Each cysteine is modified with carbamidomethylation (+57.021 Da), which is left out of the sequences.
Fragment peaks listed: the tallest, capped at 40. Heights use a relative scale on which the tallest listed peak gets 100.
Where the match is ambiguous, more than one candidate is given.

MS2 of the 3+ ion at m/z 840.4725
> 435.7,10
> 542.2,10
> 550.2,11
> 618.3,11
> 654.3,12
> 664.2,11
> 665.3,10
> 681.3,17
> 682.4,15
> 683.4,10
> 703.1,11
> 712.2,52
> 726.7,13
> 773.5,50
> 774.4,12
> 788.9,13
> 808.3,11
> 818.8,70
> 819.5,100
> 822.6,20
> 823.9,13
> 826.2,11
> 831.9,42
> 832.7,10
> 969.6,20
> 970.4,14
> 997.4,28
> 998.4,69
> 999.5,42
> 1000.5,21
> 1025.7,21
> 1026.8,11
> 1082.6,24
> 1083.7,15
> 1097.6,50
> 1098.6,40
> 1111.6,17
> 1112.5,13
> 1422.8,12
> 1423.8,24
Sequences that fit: {"MARDGIEPVQPGSVGPLKQIEAVK": 0.90}
Precursor mass error: +15.0 ppm | Explained intensity: 37% | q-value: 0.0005 | Neutral mass: 2518.396 Da
Ions assigned:
  435.7 b8++
  542.2 y10++
  703.1 y14-H2O++
  712.2 y14++
  773.5 b7+
  774.4 b7+ isotope
  969.6 b9+
  970.4 b9+ isotope
  1025.7 y9+
  1026.8 y9+ isotope
  1082.6 y10+
  1083.7 y10+ isotope
  1097.6 b10+
  1098.6 b10+ isotope
  1422.8 y14+

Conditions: Conditions of this sample: organism: Azotobacter chroococcum; strain: NCIMB 8003; material: cells. The digest was prepared with trypsin. Measured on Orbitrap Fusion (CID). Low-resolution MS/MS; allow 0.5 m/z on fragment masses.